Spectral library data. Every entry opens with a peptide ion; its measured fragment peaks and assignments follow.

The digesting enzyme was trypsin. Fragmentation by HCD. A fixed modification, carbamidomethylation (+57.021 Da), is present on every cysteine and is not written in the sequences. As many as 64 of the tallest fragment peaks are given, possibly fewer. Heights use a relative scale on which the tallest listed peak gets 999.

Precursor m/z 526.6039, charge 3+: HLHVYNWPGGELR
peak(110.071, 401) (imm H)
peak(112.087, 33) (imm R-NH3)
peak(115.087, 54)
peak(116.071, 31)
peak(120.081, 999)
peak(127.087, 117)
peak(129.066, 40)
peak(129.102, 363)
peak(130.065, 139)
peak(130.086, 87)
peak(132.081, 81)
peak(136.076, 396) (imm Y)
peak(143.118, 85)
peak(147.113, 121)
peak(155.081, 52)
peak(158.092, 67) (y1-NH3)
peak(159.091, 432) (imm W)
peak(169.133, 38)
peak(170.060, 50)
peak(171.112, 55)
peak(173.128, 90)
peak(175.119, 256) (y1)
peak(183.113, 36)
peak(183.149, 58)
peak(185.164, 67)
peak(187.144, 65)
peak(197.128, 56)
peak(199.181, 35)
peak(201.123, 75)
peak(209.140, 63)
peak(211.143, 49)
peak(212.103, 59) (int PGG)
peak(215.139, 57)
peak(223.155, 48) (a2)
peak(226.154, 52)
peak(228.134, 31)
peak(233.163, 71)
peak(235.104, 87)
peak(237.135, 65)
peak(240.134, 33)
peak(244.091, 38) (int GGE)
peak(244.165, 73)
peak(249.122, 38)
peak(251.150, 116) (b2)
peak(267.148, 115)
peak(287.098, 37)
peak(288.202, 113) (y2)
peak(295.143, 39)
peak(314.674, 41) (y6^2)
peak(341.144, 43) (int PGGE)
peak(370.198, 135) (b3-H2O)
peak(372.261, 49)
peak(378.214, 69)
peak(379.210, 36)
peak(388.209, 46) (b3)
peak(415.266, 63)
peak(487.277, 37) (b4)
peak(497.319, 36)
peak(516.311, 31)
peak(531.288, 132) (y5)
peak(625.292, 59)
peak(628.340, 237) (y6)
peak(790.435, 42)
peak(821.425, 44)
Match probability: 0.99